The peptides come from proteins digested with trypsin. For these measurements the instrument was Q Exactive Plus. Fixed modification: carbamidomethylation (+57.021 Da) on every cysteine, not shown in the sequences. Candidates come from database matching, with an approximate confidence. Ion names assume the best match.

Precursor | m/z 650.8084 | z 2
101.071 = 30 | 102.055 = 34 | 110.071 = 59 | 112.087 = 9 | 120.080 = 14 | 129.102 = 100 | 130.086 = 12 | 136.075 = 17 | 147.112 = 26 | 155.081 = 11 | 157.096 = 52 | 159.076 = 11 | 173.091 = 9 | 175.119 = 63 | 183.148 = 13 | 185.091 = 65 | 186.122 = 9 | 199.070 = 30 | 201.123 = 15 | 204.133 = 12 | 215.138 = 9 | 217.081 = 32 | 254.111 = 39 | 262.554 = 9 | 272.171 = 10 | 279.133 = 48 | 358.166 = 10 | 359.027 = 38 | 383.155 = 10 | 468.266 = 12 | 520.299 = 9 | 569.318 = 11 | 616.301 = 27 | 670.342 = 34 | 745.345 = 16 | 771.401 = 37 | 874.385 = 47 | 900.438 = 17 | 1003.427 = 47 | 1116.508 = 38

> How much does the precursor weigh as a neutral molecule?
The value is 1299.602 Da, the product of (m/z − 1.00728) and 2.

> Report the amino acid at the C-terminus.
R = arginine.

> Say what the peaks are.
175.119 is y1 +R, 272.171 is y2 +P, 616.301 is y5 +SEQ, 745.345 is y6 +E, 874.385 is y7 +E, 1003.427 is y8 +E, 1116.508 is y9 +L, 185.091 is b2 +SP, 157.096 is a2, 101.071 is Imm-Q, 102.055 is Imm-E, 112.087 is Imm-R-NH3

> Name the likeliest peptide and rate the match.
  SPLEEESEQPR (90%)

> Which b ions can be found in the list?
b2.

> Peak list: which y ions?
y1, y2, y5, y6, y7, y8 and y9.

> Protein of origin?
Uncharacterized protein (PTTT1_LOCUS13133, A0A8J9S329), residues 176 to 186.